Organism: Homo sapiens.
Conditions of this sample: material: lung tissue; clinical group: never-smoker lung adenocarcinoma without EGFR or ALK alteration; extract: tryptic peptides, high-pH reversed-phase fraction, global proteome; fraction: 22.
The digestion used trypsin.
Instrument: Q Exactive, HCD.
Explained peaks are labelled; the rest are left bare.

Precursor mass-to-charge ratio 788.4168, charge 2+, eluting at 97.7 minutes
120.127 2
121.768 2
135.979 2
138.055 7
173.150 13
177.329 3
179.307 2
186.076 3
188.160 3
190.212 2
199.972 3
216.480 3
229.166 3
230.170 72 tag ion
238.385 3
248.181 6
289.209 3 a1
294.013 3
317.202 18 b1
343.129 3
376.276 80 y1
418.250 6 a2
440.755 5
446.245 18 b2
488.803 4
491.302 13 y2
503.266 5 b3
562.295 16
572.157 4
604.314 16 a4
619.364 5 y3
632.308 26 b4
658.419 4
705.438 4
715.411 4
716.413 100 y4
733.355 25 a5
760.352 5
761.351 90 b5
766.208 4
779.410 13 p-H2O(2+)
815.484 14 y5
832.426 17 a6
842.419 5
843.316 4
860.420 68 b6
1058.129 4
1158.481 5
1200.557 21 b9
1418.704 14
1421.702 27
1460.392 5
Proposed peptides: {"[TMT6plex]-SEGEEVPQDK[TMT6plex]": "confident"}
Modifications: a TMT 6/10/11-plex tag on the N-terminus and a TMT 6/10/11-plex tag on K10
Mass error: -0.2 ppm
Share of listed intensity explained: 78%
Backbone bonds with an ion: 9 of 9
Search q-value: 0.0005
Taxon: Homo sapiens
Specificity: one end was not made by the enzyme